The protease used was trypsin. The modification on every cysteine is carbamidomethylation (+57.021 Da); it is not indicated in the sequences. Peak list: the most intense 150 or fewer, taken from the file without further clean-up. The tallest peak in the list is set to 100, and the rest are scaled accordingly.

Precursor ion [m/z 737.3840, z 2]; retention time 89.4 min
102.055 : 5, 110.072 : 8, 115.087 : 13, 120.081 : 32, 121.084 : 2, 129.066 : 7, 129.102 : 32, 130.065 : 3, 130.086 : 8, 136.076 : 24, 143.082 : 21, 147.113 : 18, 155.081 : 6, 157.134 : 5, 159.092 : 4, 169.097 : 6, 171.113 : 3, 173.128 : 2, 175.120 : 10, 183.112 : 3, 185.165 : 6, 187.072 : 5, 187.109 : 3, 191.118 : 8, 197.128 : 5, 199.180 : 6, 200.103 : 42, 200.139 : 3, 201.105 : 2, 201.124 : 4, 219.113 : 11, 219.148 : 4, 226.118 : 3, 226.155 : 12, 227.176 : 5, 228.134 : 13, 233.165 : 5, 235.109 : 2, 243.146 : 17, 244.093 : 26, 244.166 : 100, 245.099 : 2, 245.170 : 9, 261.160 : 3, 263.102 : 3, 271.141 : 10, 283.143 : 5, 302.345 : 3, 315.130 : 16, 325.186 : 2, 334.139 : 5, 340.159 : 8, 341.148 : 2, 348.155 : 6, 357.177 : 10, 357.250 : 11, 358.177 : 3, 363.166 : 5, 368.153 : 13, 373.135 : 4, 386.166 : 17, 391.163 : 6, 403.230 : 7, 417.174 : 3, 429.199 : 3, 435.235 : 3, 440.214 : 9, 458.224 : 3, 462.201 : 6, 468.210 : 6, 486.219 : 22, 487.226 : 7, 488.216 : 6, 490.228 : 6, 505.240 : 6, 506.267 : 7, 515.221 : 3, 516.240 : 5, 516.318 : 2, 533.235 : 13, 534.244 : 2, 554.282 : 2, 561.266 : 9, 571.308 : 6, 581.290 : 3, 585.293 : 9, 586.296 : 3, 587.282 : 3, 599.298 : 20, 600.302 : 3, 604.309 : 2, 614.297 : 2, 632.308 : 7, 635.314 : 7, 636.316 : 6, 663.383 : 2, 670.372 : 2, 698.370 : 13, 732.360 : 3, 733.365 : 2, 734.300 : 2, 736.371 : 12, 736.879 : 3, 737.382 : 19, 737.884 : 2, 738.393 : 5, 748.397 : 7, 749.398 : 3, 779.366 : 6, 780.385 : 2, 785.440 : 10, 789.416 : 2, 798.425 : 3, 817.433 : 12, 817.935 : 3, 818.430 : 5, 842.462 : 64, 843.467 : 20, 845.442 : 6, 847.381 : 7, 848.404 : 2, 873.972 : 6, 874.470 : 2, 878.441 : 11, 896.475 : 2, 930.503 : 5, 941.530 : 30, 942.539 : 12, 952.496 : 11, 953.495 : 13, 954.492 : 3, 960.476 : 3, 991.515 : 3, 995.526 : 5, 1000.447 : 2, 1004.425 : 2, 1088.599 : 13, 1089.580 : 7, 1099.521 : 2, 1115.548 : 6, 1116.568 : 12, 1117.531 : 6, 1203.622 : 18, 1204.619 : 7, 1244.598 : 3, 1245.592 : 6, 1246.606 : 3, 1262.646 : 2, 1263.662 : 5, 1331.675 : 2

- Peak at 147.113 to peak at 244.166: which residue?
  Delta = 97.053; match: proline (P) (residue mass 97.053).

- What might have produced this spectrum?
  AAGADFVGAEDLIPK (prob. 99%)

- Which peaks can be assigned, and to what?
  244.166 is y2, 842.462 is y8, 200.103 is b3, 129.102 is y1-H2O, 120.081 is imm(F), 941.530 is y9, 244.093 is int. GAD, 143.082 is b2, 843.467 is y8 isotope, 737.382 is prec++, 1203.622 is y11, 147.113 is y1, 386.166 is b5, 243.146 is a4, 315.130 is int. AGAD, 115.087 is a2, 228.134 is int. VGA, 368.153 is b5-H2O, 533.235 is b6, 1088.599 is y10, 226.155 is y2-H2O, 942.539 is y9 isotope, 357.250 is y3, 357.177 is int. VGAE, 271.141 is b4, 785.440 is y7, 245.170 is y2 isotope, 130.086 is y1-NH3, 632.308 is b7, 129.066 is int. AG, 1204.619 is y11 isotope, 505.240 is a6, 199.180 is int. LI-CO, 391.163 is int. GADF, 227.176 is int. LI, 102.055 is imm(E), 334.139 is int. ADF, 187.072 is int. AD, 373.135 is int. GAED, 429.199 is int. AEDL, 263.102 is int. DF, 515.221 is b6-H2O, 358.177 is int. VGAE isotope, 201.105 is b3 isotope, 245.099 is int. GAD isotope, 604.309 is a7, 235.109 is int. DF-CO, 121.084 is imm(F) isotope, 1004.425 is b11, 614.297 is b7-H2O, 737.884 is prec++ isotope, 1331.675 is y13

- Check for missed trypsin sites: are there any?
  It has none.